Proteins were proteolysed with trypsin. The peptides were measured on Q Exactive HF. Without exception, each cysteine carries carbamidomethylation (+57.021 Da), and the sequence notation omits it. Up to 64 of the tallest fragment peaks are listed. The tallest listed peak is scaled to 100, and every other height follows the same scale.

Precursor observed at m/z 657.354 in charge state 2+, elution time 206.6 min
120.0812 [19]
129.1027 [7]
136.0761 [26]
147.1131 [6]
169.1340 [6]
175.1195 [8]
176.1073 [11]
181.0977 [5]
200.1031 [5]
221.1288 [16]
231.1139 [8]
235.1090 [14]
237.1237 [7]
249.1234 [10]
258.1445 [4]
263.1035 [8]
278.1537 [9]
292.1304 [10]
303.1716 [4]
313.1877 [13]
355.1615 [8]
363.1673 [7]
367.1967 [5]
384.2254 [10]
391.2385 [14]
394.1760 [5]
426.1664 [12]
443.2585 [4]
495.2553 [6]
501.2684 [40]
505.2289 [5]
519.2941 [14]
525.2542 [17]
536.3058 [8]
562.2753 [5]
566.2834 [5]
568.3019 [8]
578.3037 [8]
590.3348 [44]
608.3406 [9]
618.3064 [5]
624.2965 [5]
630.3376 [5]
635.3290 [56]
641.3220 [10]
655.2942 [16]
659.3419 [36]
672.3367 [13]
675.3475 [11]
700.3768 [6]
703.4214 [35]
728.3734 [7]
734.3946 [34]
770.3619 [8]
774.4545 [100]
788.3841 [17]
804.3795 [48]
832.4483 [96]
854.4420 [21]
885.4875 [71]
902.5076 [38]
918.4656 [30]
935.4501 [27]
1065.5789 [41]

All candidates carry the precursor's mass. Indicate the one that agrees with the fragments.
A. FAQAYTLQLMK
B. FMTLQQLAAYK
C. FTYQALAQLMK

It's C: FTYQALAQLMK. Matching b and y ions: 4 for A, 1 for B and 10 for C.

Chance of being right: 99%
Explained peaks: imm F = 120.0812 | y1-H2O+ = 129.1027 | imm Y = 136.0761 | y1+ = 147.1131 | a2+ = 221.1288 | b2-H2O+ = 231.1139 | b2+ = 249.1234 | y2+ = 278.1537 | QAL internal = 313.1877 | YQA internal = 363.1673 | QALA internal = 384.2254 | y3+ = 391.2385 | b3-H2O+ = 394.1760 | y4+ = 519.2941 | y5+ = 590.3348 | y6+ = 703.4214 | y7+ = 774.4545 | y8-NH3+ = 885.4875 | y8+ = 902.5076 | y9+ = 1065.5789